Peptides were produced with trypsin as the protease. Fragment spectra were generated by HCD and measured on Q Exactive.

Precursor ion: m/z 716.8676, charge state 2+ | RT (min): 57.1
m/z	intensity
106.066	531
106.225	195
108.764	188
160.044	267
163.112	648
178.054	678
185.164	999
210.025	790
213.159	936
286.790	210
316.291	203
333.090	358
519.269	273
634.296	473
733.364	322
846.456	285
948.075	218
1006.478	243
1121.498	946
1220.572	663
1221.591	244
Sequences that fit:
  VLVDC[+57.0215]LVDC[+57.0215]LAR, probability 99%
Modifications: carbamidomethylation on C5 and carbamidomethylation on C9
Calculated mass: 1431.7214 Da
Share of listed intensity explained: 53%
Bonds covered: 7 of 11
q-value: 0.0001
Measured neutral mass: 1431.721 Da
Order taken from the database: V1-L2, C9-R12
Peak annotations:
a2: 185.164
b2: 213.159
y4: 519.269
y5: 634.296
y6: 733.364
y7: 846.456
y8: 1006.478
y9: 1121.498
y10: 1220.572